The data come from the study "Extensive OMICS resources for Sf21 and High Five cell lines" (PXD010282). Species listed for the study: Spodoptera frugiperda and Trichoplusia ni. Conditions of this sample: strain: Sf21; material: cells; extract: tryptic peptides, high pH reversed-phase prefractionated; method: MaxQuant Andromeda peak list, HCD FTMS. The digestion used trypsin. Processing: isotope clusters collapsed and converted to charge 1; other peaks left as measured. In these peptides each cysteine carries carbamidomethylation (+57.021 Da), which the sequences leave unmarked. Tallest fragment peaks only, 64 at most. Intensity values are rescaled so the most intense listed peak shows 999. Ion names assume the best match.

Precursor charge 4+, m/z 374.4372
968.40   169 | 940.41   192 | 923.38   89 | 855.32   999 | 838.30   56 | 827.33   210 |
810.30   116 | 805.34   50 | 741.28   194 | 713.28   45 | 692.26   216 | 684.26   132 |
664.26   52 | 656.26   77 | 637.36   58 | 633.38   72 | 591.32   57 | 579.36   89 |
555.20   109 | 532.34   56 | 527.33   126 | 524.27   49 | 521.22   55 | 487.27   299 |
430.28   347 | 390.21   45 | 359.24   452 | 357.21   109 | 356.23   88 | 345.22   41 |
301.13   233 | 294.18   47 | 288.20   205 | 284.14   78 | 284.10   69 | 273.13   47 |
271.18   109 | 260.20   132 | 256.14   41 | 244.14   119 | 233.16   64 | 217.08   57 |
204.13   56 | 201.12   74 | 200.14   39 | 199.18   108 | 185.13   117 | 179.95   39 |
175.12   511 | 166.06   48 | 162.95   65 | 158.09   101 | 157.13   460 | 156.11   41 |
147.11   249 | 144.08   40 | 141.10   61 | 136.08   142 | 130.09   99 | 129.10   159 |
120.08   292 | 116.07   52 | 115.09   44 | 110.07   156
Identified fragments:
855.32  b(7)
175.12  y(1)
157.13  int. AL-CO
359.24  y(3)
430.28  y(4)
301.13  b(2)
827.33  a(7)
288.20  y(2)
741.28  b(6)
940.41  a(8)
968.40  b(8)
110.07  immonium H
136.08  immonium Y
684.26  b(5)
527.33  y(5)
185.13  int. AL
271.18  y(2)-NH3
158.09  y(1)-NH3
656.26  a(5)
838.30  b(7)-NH3
273.13  a(2)
713.28  a(6)
Peptide call: YHMDHGNLPAALR (99%)
Modifications: none
Elemental formula: C65H99N21O18S
Calculated monoisotopic mass: 1493.7198 Da
Mass error: -0.0 ppm
Share of listed intensity explained: 58%
Backbone bonds with an ion: 9 of 12
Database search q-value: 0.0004
Precursor neutral mass: 1493.720 Da